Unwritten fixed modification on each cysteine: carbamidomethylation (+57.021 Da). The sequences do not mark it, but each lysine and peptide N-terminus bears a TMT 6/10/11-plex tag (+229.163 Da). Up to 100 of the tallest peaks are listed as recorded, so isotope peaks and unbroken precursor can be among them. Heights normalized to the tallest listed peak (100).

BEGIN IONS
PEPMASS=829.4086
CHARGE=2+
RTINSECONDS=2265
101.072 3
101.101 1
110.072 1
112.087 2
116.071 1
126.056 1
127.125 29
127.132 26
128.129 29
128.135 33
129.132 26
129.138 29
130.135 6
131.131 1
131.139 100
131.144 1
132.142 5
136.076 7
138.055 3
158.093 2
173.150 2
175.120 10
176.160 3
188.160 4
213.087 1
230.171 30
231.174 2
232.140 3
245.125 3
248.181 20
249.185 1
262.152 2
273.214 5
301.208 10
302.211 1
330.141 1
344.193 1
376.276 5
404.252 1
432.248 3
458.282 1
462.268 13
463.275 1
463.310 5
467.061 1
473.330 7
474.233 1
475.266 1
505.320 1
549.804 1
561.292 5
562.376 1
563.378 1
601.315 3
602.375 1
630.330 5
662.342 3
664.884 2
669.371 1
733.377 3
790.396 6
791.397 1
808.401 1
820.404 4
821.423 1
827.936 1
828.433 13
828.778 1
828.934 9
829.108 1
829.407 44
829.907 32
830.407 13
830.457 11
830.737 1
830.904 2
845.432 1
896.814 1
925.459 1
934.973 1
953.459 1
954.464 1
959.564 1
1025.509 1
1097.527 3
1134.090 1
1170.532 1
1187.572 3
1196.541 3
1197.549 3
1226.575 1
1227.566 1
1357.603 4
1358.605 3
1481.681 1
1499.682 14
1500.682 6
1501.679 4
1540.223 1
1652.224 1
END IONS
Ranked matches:
  AMETAGYQDTVSR, 99%
Modifications: only the fixed ones
Formula: C66[13C]4H113N18[15N]O25S
Theoretical neutral mass: 1656.7980 Da
Bond coverage: 10 of 12
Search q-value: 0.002
Cleavage: one end was not made by the enzyme
Residues the ladder does not order: Q8-D9, T10-V11
Explained peaks: y1 (175.120) | y2 (262.152) | y4 (462.268) | y10 (1097.527) | y11 (1226.575) | y12 (1357.603) | b1 (301.208) | b2 (432.248) | b3 (561.292) | b4 (662.342) | b5 (733.377) | b6 (790.396) | b7 (953.459) | b9 (1196.541) | y1-NH3 (158.093) | y2-NH3 (245.125) | y3-NH3 (344.193) | a1 (273.214) | a2 (404.252) | parent-H2O(2+) (820.404) | parent(2+) (829.407) | immonium Q (101.072) | immonium R-NH3 (112.087) | immonium Y (136.076) | cleaved tag (230.171) | reporter (127.125) | reporter (127.132) | reporter (128.129) | reporter (128.135) | reporter (129.132) | reporter (129.138) | reporter (130.135) | reporter (131.131) | reporter (131.139) | reporter (131.144) | reporter 13C (132.142) | cleaved tag 13C (231.174) | b1 13C (302.211) | y4 13C (463.275) | b6 13C (791.397) | parent(2+) 13C (829.907) | parent(2+) 13C2 (830.407) | parent(2+) 13C3 (830.904) | b7 13C (954.464) | b9 13C (1197.549) | y12 13C (1358.605)

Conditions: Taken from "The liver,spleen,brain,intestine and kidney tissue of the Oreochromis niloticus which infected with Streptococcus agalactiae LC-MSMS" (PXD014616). The sample was sourced from Oreochromis niloticus niloticus. Recorded for this sample: fraction: 5. The enzyme used for digestion was trypsin. Mass spectrometer: Q Exactive. Fragmentation method: HCD.